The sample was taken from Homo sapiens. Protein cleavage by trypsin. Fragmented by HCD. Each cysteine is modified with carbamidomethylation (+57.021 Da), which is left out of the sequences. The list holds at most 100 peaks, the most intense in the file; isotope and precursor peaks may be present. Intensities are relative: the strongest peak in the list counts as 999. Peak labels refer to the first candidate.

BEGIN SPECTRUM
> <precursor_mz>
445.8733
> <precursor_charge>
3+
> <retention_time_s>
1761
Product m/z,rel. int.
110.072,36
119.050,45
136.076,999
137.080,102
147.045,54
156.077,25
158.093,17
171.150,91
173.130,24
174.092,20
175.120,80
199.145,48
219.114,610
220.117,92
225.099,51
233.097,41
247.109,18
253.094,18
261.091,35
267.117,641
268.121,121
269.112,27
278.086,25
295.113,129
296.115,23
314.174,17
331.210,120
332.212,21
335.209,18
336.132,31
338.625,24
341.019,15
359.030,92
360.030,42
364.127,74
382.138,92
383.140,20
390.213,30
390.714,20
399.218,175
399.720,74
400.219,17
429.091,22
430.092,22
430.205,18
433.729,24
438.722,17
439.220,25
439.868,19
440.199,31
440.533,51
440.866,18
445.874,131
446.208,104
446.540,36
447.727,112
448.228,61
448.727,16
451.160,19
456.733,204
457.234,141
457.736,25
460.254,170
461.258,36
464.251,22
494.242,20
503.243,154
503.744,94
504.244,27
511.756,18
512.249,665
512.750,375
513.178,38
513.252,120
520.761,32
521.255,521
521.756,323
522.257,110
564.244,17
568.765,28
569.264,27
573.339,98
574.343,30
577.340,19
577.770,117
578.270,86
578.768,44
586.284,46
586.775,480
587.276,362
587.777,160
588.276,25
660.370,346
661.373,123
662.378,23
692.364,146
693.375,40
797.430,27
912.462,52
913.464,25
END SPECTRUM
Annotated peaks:
y1 +R	175.120
y3 +GV	331.210
y4 +E	460.254
y5 +I	573.339
y6 +S	660.370
y7 +H	797.430
y7²⁺	399.218
y8 +N[Deamidated]	912.462
y8²⁺	456.733
y9²⁺ +E	521.255
y10²⁺ +M	586.775
b2 +YM	295.113
b5²⁺ +EN[Deamidated]H	338.625
b6²⁺ +S	382.138
y1-NH3	158.093
y7-H2O²⁺	390.213
y8-H2O²⁺	447.727
y9-H2O²⁺	512.249
y10-H2O²⁺	577.770
a2	267.117
prec-H2O³⁺	439.868
prec-NH3³⁺	440.199
prec³⁺	445.874
internal HS	225.099
internal ME-CO	233.097
internal N[Deamidated]H	253.094
internal ME	261.091
internal MEN[Deamidated]H	513.178
imm(H)	110.072
imm(Y)	136.076
imm(Y) isotope	137.080
a2 isotope	268.121
b2 isotope	296.115
y3 isotope	332.212
y7-H2O²⁺ isotope	390.714
y7²⁺ isotope	399.720
y7²⁺ 2nd isotope	400.219
prec³⁺ isotope	446.208
prec³⁺ 2nd isotope	446.540
y8-H2O²⁺ isotope	448.228
y8-H2O²⁺ 2nd isotope	448.727
y8²⁺ isotope	457.234
y8²⁺ 2nd isotope	457.736
y4 isotope	461.258
y9-H2O²⁺ isotope	512.750
y9-H2O²⁺ 2nd isotope	513.252
y9²⁺ isotope	521.756
y9²⁺ 2nd isotope	522.257
y5 isotope	574.343
y10-H2O²⁺ isotope	578.270
y10-H2O²⁺ 2nd isotope	578.768
y10²⁺ isotope	587.276
y10²⁺ 2nd isotope	587.777
y10²⁺ 3rd isotope	588.276
y6 isotope	661.373
y6 2nd isotope	662.378
y8 isotope	913.464
Top hit: YMEN[Deamidated]HSIEGVR
Probability: 0.99
Modified residues: deamidation on N4; Formula: C56H86N16O20S; Theoretical neutral mass: 1334.5925 Da; Precursor mass error: +4.2 ppm; Protein: Pre-mRNA-processing factor 39 (PRPF39, Q86UA1); Precursor neutral mass: 1334.598 Da; Order not fixed by the main ion series: G9-V10